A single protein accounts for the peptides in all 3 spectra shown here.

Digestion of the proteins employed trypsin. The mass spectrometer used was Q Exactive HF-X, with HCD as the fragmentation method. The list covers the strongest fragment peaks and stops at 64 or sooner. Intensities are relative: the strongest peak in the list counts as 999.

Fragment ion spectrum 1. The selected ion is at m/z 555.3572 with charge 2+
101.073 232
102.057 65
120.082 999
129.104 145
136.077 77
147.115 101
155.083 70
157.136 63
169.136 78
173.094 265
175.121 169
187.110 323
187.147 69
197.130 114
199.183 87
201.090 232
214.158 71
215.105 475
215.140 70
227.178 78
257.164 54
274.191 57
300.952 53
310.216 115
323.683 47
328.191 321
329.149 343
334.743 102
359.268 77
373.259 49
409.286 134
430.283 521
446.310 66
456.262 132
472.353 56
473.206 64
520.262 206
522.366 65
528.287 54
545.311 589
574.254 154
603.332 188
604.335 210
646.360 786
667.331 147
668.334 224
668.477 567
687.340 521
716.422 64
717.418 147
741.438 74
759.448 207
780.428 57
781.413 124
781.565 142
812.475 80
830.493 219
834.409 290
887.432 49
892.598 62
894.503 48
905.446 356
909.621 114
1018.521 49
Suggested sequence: AEQLPVIVLK
Match probability: 0.99
Matched peaks: 147.115 (y1), 359.268 (y3), 472.353 (y4), 668.477 (y6), 334.743 (y6++), 781.565 (y7), 909.621 (y8), 201.090 (b2), 329.149 (b3), 129.104 (y1-H2O), 892.598 (y8-NH3), 173.094 (a2), 101.073 (Q immonium), 102.057 (E immonium)
Probable co-eluting peptide: KGGDDTLFALTNGVVR/3 at m/z 554.97, with 175.121 (y1), 274.191 (y2), 373.259 (y3), 430.283 (y4), 473.206 (b5), 574.254 (b6), 687.340 (b7), 834.409 (b8), 905.446 (b9)

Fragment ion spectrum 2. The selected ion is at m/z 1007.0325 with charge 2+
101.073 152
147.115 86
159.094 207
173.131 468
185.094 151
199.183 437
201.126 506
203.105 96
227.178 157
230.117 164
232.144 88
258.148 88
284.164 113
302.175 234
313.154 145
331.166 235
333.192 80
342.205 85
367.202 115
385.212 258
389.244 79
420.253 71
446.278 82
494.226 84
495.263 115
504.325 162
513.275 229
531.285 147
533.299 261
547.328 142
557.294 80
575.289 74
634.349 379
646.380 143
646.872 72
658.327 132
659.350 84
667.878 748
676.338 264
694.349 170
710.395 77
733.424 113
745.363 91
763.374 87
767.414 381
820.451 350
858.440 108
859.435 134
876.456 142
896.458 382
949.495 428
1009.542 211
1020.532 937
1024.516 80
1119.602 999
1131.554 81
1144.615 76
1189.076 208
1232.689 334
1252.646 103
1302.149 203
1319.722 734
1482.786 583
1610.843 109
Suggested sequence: TVTTQYSIVAESVTGSLEK
Match probability: 0.99
Matched peaks: 147.115 (y1), 389.244 (y3), 533.299 (y5), 634.349 (y6), 733.424 (y7), 820.451 (y8), 949.495 (y9), 1020.532 (y10), 1119.602 (y11), 1232.689 (y12), 1319.722 (y13), 1482.786 (y14), 1610.843 (y15), 201.126 (b2), 302.175 (b3), 531.285 (b5), 694.349 (b6), 258.148 (y2-H2O), 284.164 (b3-H2O), 385.212 (b4-H2O), 513.275 (b5-H2O), 676.338 (b6-H2O), 763.374 (b7-H2O), 876.456 (b8-H2O), 173.131 (a2), 185.094 (internal TT-H2O), 203.105 (internal TT), 230.117 (internal TQ), 313.154 (internal TTQ-H2O), 331.166 (internal TTQ), 101.073 (Q immonium)

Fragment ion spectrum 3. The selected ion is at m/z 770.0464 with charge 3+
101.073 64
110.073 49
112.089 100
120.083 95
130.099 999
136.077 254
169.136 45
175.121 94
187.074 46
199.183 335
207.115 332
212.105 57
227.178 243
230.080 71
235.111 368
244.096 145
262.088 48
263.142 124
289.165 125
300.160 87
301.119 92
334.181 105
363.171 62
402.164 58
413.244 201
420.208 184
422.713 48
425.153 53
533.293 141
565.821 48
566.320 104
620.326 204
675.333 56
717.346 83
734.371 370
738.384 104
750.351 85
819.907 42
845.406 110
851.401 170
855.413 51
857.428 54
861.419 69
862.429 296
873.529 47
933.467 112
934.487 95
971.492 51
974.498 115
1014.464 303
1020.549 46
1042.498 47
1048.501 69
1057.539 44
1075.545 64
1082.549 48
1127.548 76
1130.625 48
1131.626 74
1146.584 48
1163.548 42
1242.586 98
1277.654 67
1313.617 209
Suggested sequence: AYVFGHWLTANDAQNSLMNR
Match probability: 0.99
Matched peaks: 175.121 (y1), 289.165 (y2), 420.208 (y3), 533.293 (y4), 620.326 (y5), 734.371 (y6), 862.429 (y7), 933.467 (y8), 1048.501 (y9), 235.111 (b2), 334.181 (b3), 675.333 (b6), 861.419 (b7), 974.498 (b8), 1075.545 (b9), 1146.584 (b10), 717.346 (y6-NH3), 845.406 (y7-NH3), 422.713 (y7-H2O++), 1057.539 (b9-H2O), 207.115 (a2), 187.074 (internal DA), 230.080 (internal ND), 263.142 (internal YV), 301.119 (internal AND), 402.164 (internal TAND), 101.073 (Q immonium), 110.073 (H immonium), 112.089 (R-NH3 immonium), 120.083 (F immonium), 136.077 (Y immonium)

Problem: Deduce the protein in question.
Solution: DNA polymerase III polC-type (KII88_07480, A0AB35G0L3, Leuconostoc gelidum).

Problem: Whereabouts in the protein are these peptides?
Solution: AEQLPVIVLK (171-180), AYVFGHWLTANDAQNSLMNR (243-262), TVTTQYSIVAESVTGSLEK (681-699).

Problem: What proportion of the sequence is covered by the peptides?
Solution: 49 out of 801 residues (6%).